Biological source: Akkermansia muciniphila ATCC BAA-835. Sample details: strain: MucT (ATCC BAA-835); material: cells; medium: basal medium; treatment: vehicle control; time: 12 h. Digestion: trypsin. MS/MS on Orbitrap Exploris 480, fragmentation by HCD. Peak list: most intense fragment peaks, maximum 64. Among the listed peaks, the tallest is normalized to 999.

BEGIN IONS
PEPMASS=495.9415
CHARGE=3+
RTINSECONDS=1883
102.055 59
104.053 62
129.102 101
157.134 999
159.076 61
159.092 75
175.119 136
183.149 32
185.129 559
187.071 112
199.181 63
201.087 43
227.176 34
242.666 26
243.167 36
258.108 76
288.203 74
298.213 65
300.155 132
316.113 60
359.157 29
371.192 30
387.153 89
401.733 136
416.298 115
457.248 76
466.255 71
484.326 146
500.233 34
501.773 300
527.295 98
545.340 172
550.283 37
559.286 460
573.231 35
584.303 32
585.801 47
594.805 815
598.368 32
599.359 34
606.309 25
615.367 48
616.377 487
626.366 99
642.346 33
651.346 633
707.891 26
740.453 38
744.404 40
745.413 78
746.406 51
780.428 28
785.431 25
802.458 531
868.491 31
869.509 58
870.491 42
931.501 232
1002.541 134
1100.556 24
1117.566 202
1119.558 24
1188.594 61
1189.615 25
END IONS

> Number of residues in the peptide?
Number of residues: 13.

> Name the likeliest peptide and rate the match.
ALLADAEWAEKIR - near certain

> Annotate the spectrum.
157.134 a(2); 594.805 y(10)++; 651.346 y(11)++; 185.129 b(2); 802.458 y(6); 616.377 y(5); 559.286 y(9)++; 501.773 y(8)++; 931.501 y(7); 1117.566 y(9); 545.340 y(4); 175.119 y(1); 401.733 y(6)++; 1002.541 y(8); 300.155 internal LAD; 416.298 y(3); 187.071 internal AD; 387.153 internal ADAE; 457.248 y(7)-H2O++; 258.108 internal ADA; 159.092 W immonium; 288.203 y(2); 466.255 y(7)++; 298.213 b(3); 199.181 internal LL-CO; 159.076 internal AD-CO; 1188.594 y(10); 316.113 internal DAE; 102.055 E immonium; 585.801 y(10)-H2O++; 201.087 internal AE; 550.283 y(9)-H2O++; 227.176 internal LL; 642.346 y(11)-H2O++; 598.368 y(5)-H2O; 371.192 internal LADA; 707.891 y(12)++; 785.431 y(6)-NH3
Likely also present: RLGAEVLEMPVIR [z=3] - 484.326 y(4); 527.295 b(5); 615.367 y(5); 626.366 b(6); 744.404 y(6); 868.491 b(8)